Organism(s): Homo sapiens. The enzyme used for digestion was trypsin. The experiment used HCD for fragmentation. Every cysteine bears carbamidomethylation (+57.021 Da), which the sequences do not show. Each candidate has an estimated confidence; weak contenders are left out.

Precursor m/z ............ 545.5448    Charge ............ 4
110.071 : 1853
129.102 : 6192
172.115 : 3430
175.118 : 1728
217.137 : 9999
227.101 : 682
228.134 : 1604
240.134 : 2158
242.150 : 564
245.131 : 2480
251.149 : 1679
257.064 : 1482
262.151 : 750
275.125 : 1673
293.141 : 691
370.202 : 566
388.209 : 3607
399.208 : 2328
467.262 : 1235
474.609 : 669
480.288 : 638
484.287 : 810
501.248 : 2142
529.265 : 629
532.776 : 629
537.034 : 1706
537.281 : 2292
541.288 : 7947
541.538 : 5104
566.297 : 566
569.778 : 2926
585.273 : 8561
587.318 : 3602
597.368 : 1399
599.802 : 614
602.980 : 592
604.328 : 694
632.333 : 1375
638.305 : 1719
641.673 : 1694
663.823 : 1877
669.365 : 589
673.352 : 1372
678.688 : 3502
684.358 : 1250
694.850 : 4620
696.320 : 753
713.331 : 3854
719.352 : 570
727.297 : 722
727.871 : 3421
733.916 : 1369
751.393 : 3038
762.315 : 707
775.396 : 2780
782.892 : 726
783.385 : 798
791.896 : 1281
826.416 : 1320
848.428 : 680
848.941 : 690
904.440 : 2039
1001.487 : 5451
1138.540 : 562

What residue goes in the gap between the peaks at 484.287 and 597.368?
The distance between the peaks is 113.081, which fits the residue mass of leucine or isoleucine (L/I), 113.084.

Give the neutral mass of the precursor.
2178.150 Da = 4 × (m/z − 1.00728).

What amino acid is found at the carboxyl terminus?
Arginine, i.e. R.

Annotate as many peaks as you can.
175.118 -> y(1); 262.151 -> y(2); 399.208 -> y(3); 585.273 -> y(5); 293.141 -> y(5)^2; 713.331 -> y(6); 826.416 -> y(7); 663.823 -> y(11)^2; 727.871 -> y(12)^2; 791.896 -> y(13)^2; 641.673 -> y(16)^3; 684.358 -> y(17)^3; 484.287 -> b(4); 597.368 -> b(5); 733.916 -> b(12)^2; 719.352 -> y(12)-NH3^2; 782.892 -> y(13)-H2O^2; 783.385 -> y(13)-NH3^2; 240.134 -> b(2)-NH3; 467.262 -> b(4)-NH3; 541.288 -> p-NH3^4; 110.071 -> H immonium; 541.538 -> p-NH3^4 isotope

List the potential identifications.
KQVQIQKEKDQLQGEHSR (99%)

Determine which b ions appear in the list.
b4, b5 and b12.